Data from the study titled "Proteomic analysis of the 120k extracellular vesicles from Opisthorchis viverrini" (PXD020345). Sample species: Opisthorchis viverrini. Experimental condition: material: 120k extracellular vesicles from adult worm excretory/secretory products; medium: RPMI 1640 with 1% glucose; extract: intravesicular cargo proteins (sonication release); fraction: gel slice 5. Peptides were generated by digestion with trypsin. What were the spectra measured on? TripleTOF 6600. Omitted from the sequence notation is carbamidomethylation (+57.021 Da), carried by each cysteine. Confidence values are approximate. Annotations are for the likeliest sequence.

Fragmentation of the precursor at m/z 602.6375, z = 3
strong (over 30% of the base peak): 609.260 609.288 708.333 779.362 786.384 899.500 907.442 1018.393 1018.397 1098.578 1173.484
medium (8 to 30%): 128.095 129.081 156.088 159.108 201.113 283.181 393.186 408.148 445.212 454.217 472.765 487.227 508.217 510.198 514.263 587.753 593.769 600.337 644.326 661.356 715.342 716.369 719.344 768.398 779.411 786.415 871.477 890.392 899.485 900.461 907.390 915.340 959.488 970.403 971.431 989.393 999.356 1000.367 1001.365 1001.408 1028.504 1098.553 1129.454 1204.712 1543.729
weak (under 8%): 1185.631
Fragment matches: [(393.19, "y(3)+"), (508.22, "y(4)+"), (609.26, "y(5)+"), (708.33, "y(6)+"), (779.36, "y(7)+"), (907.44, "y(8)+"), (454.22, "y(8)++"), (715.34, "b(6)+"), (786.42, "b(7)+"), (899.49, "b(8)+"), (514.26, "b(9)++"), (1098.58, "b(10)+"), (644.33, "y(6)-CH4SO+"), (890.39, "y(8)-NH3+"), (445.21, "y(8)-H2O++"), (768.40, "b(7)-H2O+"), (871.48, "a(8)+")]
Peptide matches:
  KLSEEQAIQAVTDAM[Oxidation]R (confidence 99%)
Molecular formula: C74H128N22O28S; Calculated mass: 1804.8989 Da; Error: -4.6 ppm; Matched intensity: 39%; Cleavages seen: 8 of 15; Stretches of unproven order: K1-Q6, A14-R16